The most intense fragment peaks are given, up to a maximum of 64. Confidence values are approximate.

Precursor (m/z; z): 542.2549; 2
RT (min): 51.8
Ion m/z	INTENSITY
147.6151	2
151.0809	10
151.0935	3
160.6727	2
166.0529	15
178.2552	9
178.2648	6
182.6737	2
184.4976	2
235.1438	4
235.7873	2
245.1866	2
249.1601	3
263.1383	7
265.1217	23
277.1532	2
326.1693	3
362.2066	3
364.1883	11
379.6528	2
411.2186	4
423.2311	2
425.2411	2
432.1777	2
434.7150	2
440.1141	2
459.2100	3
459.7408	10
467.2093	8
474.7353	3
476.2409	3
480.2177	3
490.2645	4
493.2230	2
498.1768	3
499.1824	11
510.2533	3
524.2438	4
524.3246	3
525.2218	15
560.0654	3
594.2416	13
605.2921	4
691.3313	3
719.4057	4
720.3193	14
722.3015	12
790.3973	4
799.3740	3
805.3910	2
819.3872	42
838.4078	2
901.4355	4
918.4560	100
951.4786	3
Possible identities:
1) YVVQDDVVM(ox), probability 99%
Elemental formula: C47H74N10O17S; Calculated mass: 1082.4954 Da; Mass error: -0.2 ppm; Matched intensity: 63%; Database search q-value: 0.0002; From protein: Broad substrate specificity ATP-binding cassette transporter ABCG2 (ABCG2, Q9UNQ0); Location: 123-131; Protein's organism: Homo sapiens; Order taken from the database: Y1-V2
Annotation:
| m/z | ion |
|---|---|
| 166.0529 | y1 |
| 265.1217 | y2 |
| 364.1883 | y3 |
| 594.2416 | y5 |
| 722.3015 | y6 |
| 263.1383 | b2 |
| 362.2066 | b3 |
| 490.2645 | b4 |
| 605.2921 | b5 |
| 720.3193 | b6 |
| 819.3872 | b7 |
| 918.4560 | b8 |
| 901.4355 | b8-17 |
| 235.1438 | a2 |
| 510.2533 | precursor-64^2+ |

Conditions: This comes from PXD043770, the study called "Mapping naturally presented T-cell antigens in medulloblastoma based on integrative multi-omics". The sample is from Homo sapiens. Sample details: material: brain tumor tissue; clinical group: medulloblastoma; extract: HLA class I immunoprecipitation (W6/32). The peptides under study were measured in the absence of a protease digestion step. Fragmentation was carried out by CID, with Orbitrap Fusion Lumos as the instrument.